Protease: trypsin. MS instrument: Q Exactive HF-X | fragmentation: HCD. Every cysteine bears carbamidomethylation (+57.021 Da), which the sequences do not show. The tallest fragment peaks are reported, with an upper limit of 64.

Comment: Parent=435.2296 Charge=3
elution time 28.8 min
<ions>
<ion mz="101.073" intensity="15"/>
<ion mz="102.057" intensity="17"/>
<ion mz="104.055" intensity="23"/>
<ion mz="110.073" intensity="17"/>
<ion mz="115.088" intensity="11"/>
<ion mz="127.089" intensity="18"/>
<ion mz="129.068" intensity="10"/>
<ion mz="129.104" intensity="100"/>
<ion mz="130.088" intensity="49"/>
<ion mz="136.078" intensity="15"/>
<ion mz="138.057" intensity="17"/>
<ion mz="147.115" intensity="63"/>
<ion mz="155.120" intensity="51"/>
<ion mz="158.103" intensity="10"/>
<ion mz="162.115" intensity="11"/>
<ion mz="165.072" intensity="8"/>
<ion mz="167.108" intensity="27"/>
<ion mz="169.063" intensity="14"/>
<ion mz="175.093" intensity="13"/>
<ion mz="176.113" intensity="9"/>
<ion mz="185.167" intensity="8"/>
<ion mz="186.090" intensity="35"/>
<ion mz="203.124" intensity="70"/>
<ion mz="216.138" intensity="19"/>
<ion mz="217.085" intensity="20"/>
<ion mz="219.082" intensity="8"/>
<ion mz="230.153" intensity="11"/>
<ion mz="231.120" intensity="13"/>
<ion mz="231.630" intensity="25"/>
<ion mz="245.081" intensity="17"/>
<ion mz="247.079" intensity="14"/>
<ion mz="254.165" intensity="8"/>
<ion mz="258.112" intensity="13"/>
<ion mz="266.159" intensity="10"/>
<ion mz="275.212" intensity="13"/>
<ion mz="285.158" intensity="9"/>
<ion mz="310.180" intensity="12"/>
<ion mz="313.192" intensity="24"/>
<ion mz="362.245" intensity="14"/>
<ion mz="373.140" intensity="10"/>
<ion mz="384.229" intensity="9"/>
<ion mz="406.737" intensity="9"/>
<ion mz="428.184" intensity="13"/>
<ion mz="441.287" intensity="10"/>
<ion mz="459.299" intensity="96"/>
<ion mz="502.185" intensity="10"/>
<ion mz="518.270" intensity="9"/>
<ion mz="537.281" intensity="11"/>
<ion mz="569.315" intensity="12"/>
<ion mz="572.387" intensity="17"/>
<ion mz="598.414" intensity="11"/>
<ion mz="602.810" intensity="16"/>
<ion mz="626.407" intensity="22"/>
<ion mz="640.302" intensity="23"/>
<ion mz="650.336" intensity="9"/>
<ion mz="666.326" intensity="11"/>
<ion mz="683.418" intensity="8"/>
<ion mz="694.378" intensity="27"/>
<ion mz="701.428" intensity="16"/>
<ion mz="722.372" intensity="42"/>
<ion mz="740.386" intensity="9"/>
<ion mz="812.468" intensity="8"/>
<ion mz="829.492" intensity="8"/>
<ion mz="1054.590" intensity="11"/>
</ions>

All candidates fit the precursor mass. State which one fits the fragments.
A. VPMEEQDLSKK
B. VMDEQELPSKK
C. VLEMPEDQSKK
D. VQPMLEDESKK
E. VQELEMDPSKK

Candidate B: VMDEQELPSKK. Matched fragment ions of the b and y series: 4 for A, 11 for B, 4 for C, 5 for D and 6 for E.

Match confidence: 0.99
Matched peaks: 101.073 (Q immonium) | 102.057 (E immonium) | 104.055 (M immonium) | 129.104 (y1-H2O) | 130.088 (y1-NH3) | 147.115 (y1) | 203.124 (a2) | 230.153 (y4^2+) | 231.120 (b2) | 275.212 (y2) | 313.192 (int(PSK)) | 362.245 (y3) | 373.140 (int(DEQ)) | 406.737 (y7-NH3^2+) | 441.287 (y4-H2O) | 459.299 (y4) | 502.185 (int(DEQE)) | 537.281 (y9^2+) | 572.387 (y5) | 602.810 (y10^2+) | 683.418 (y6-H2O) | 701.428 (y6) | 812.468 (y7-NH3) | 829.492 (y7)